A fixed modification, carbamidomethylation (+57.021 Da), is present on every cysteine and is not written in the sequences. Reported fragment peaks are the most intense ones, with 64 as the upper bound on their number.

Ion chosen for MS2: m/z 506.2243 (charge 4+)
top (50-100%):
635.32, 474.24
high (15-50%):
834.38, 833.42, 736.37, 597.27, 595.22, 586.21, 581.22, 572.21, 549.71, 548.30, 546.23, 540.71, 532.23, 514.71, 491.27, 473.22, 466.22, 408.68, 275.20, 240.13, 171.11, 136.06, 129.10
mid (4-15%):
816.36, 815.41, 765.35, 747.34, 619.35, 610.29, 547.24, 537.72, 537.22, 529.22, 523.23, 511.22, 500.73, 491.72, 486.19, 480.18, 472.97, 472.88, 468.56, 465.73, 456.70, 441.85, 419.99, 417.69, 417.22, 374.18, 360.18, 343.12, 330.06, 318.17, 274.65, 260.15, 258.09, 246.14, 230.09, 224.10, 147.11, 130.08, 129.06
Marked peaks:
129.10 → y1-H2O
130.08 → y1-NH3
147.11 → y1
230.09 → int(PC-CO)
246.14 → y4++
258.09 → int(PC)
274.65 → y5++
275.20 → y2
318.17 → y6++
360.18 → y7-NH3++
374.18 → b6-H2O++
417.22 → y8++
417.69 → b7-H3PO4++
466.22 → b8-H3PO4++
474.24 → y4-NH3
491.27 → y4
511.22 → b4-H2O
529.22 → b4
546.23 → b9-H3PO4++
548.30 → y5
586.21 → b9-H2O++
595.22 → b9++
610.29 → b5-H2O
635.32 → y6
736.37 → y7
765.35 → b6
815.41 → y8-H2O
816.36 → y14-H2O++
833.42 → y8
834.38 → b7-H3PO4
Best match: EQDRVHS[Phospho]PCPTSGSEKK (prob. 99%)
PTMs: phosphorylation on S7; Molecular formula: C78H129N26O33PS; Monoisotopic mass: 2020.8674 Da; Matched intensity: 54%; Backbone bonds with an ion: 9 of 16; From protein: RNA-binding region-containing protein 3 (RNPC3, Q96LT9); Position in protein: 102-118; Protein's organism: Homo sapiens; Observed mass: 2020.868 Da

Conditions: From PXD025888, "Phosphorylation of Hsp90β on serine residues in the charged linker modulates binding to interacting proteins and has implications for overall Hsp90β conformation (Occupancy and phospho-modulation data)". Source organism: Homo sapiens. The peptides were measured on Orbitrap Fusion.